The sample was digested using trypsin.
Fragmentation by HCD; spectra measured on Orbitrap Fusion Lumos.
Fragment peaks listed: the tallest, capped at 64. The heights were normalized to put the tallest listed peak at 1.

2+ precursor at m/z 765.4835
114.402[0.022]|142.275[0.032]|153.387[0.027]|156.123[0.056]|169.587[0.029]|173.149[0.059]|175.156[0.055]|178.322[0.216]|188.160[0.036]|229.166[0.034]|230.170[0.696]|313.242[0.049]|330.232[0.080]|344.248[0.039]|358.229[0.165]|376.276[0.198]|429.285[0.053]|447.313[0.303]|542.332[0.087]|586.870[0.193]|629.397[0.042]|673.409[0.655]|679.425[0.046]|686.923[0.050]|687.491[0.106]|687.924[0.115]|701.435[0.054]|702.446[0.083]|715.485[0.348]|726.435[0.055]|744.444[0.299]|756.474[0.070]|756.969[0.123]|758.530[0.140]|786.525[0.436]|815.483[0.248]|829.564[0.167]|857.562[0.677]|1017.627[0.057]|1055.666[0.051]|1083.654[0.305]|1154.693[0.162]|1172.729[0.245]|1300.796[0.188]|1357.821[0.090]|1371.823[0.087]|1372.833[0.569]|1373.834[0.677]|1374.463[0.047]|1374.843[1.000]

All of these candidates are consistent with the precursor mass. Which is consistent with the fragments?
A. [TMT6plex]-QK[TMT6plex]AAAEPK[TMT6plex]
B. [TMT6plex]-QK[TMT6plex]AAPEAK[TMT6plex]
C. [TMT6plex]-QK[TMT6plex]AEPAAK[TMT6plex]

The answer is B.

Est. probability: 99%
Assigned peaks:
| m/z | ion |
|---|---|
| 230.17 | tag ion |
| 330.23 | a1 |
| 358.23 | b1 |
| 376.28 | y1 |
| 429.29 | b4 2+ |
| 447.31 | y2 |
| 542.33 | b6 2+ |
| 586.87 | y7 2+ |
| 673.41 | y4 |
| 687.49 | a2 |
| 715.49 | b2 |
| 726.44 | y5-H2O |
| 744.44 | y5 |
| 756.47 | precursor-H2O 2+ |
| 756.97 | precursor-NH3 2+ |
| 758.53 | a3 |
| 786.53 | b3 |
| 815.48 | y6 |
| 829.56 | a4 |
| 857.56 | b4 |
| 1055.67 | a6 |
| 1083.65 | b6 |
| 1154.69 | b7 |